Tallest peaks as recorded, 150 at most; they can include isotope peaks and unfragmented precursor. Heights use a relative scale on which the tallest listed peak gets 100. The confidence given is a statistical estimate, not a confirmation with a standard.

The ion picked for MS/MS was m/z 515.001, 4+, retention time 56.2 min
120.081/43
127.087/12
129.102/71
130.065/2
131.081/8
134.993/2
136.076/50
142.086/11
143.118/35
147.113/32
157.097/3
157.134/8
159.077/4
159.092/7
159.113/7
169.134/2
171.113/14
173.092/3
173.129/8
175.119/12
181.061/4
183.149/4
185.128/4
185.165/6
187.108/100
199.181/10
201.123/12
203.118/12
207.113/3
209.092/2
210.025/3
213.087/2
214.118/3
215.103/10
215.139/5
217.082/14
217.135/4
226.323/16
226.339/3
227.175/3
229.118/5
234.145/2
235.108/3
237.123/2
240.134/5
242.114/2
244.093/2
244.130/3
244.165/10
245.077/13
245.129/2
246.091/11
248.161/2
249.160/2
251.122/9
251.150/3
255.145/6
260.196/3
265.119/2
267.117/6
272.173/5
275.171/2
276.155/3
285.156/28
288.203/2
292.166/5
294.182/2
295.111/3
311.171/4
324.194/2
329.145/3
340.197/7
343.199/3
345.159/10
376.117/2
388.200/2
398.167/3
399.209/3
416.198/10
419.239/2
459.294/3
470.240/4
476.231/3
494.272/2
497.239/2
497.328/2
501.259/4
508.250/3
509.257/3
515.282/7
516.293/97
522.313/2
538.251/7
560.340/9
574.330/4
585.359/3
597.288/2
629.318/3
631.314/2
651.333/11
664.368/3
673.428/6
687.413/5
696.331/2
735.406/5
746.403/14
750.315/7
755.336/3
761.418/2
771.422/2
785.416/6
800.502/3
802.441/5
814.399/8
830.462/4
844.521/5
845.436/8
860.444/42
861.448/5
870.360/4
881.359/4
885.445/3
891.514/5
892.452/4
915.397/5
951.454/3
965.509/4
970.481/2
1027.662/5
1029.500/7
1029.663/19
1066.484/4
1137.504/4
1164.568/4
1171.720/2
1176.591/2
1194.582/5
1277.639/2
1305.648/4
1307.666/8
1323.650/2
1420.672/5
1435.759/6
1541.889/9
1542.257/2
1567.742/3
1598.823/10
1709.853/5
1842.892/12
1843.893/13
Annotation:
187.108  a2
129.102  y1-H2O
136.076  imm(Y)
120.081  imm(F)
147.113  y1
1843.893  y14 13C
1842.892  y14
651.333  y5
215.103  b2
1598.823  y12
814.399  y6
1307.666  y10
538.251  y4
1435.759  y11
1194.582  y9
1709.853  y13-H2O
1066.484  y8
276.155  y2
951.454  y7
476.231  y7(2+)
494.272  int LKDH
Shortlist:
- DVDEYKLKDHYLDFEK	very strong
Molecular formula: C94H137N21O31
Monoisotopic mass: 2055.9789 Da
Share of listed intensity explained: 33%
Cleavages seen: 12 of 15
Precursor neutral mass: 2055.975 Da

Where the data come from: The sample was taken from Rattus norvegicus. Experimental condition: strain: Brown Norway; material: visual cortex. Proteins were subjected to digestion with trypsin. The instrument used was Orbitrap Exploris 480.